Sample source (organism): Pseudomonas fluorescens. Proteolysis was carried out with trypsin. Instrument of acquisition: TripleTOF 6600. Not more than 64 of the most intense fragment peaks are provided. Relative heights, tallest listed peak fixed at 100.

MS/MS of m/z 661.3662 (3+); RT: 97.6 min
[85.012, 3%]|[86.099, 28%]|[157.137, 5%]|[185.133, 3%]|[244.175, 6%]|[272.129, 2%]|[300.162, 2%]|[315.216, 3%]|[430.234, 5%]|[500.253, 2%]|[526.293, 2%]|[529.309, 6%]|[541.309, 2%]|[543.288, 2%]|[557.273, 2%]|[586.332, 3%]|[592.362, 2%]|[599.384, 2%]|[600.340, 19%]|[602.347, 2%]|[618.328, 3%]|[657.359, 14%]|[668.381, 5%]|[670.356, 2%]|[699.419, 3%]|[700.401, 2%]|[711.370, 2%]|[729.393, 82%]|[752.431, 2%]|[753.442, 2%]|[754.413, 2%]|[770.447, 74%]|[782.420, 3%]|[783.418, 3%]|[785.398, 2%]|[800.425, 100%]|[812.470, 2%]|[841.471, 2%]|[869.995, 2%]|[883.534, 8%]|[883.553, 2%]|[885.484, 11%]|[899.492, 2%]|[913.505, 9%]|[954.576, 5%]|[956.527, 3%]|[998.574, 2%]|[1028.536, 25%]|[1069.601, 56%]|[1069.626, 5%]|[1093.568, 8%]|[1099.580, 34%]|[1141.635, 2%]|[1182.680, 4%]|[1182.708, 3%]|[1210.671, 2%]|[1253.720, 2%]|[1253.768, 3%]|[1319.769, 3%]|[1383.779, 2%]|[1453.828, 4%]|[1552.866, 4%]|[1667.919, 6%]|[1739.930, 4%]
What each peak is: 86.099 (immonium L/I), 157.137 (a2), 185.133 (b2), 272.129 (int(AEA)), 430.234 (y4), 526.293 (b10-H2O++), 529.309 (b5), 600.340 (y6), 657.359 (b6), 711.370 (y7-H2O), 729.393 (y7), 752.431 (b7-H2O), 770.447 (b7), 782.420 (y8-H2O), 800.425 (y8), 883.534 (b8), 899.492 (y17++), 913.505 (y9), 954.576 (b9), 1028.536 (y10), 1069.601 (b10), 1099.580 (y11), 1182.680 (b11), 1253.720 (b12), 1552.866 (b15), 1667.919 (b16)
Peptide matches:
  AITKDQLIADLAEAVDAPK (leaning, 70%)
  ALTKDQLIADLAEAVDAPK (doubtful, 25%)